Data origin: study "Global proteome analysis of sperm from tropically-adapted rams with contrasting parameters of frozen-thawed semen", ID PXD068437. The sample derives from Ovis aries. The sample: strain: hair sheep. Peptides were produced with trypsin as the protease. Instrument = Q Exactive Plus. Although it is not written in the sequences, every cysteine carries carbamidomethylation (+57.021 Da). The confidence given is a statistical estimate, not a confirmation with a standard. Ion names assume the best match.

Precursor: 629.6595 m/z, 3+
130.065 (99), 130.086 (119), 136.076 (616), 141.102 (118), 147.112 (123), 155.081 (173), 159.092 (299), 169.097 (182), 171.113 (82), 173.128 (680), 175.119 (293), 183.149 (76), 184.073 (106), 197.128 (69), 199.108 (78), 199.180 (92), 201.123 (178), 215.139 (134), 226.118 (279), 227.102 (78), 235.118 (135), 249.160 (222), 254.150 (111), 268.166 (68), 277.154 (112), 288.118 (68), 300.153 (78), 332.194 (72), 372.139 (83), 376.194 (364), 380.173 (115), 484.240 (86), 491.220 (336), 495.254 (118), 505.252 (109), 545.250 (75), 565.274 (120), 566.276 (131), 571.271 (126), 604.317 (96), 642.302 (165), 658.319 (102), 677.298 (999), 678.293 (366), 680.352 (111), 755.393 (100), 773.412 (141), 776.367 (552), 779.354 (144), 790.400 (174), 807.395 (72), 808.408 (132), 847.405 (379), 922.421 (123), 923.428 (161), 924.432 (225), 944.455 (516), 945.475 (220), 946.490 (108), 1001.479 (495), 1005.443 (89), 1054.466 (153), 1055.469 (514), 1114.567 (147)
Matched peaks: y1 at 175.119 | y3 at 376.194 | y4 at 491.220 | y5 at 677.298 | y6 at 776.367 | y7 at 847.405 | y8 at 944.455 | y9 at 1001.479 | y10 at 1114.567 | y15++ at 808.408 | y6-NH3++ at 380.173 | b3-H2O at 254.150 | b6-H2O at 571.271 | b8-H2O at 755.393 | internal PA-CO at 141.102 | internal GP at 155.081 | internal PA at 169.097 | internal LG at 171.113 | internal SL-CO at 173.128 | internal LT-H2O at 197.128 | internal SL at 201.123 | internal LT at 215.139 | internal GPA at 226.118 | internal LGP at 268.166 | internal TDA at 288.118 | internal DAL at 300.153 | Imm-W at 159.092
Matches: {"ASLTTDALLGPAVWDNSR": "almost certain, 99%"}
Formula: C82H131N23O28 | Theoretical neutral mass: 1885.9534 Da | Residues the ladder does not order: A1-L3, T4-L8, N16-S17